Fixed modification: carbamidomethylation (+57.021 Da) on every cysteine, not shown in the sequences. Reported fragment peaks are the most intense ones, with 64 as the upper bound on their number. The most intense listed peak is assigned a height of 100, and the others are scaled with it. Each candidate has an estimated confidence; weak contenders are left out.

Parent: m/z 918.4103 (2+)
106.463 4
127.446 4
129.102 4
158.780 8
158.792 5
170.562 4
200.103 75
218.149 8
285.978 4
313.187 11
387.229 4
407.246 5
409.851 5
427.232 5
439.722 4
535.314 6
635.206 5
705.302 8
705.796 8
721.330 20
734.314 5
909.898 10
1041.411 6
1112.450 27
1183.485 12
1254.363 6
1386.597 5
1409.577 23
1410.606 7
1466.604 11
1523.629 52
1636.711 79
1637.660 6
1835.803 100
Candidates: {"KSPPEESNQNGGEGSYR": "about even"}
Explained peaks: 1523.629 y14; 313.187 b3; 1409.577 y13-NH3; 909.898 prec-NH3 2+; 1835.803 prec

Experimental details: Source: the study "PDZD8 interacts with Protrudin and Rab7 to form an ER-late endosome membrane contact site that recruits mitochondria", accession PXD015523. Source organism: Homo sapiens. Sample conditions: strain: HCT116; material: cells; treatment: DSP crosslinking; extract: immunoprecipitation, on-bead tryptic digest. The proteins were cleaved with trypsin. Spectra from Q Exactive Plus. The software merged each recognised isotope cluster into one peak at charge 1.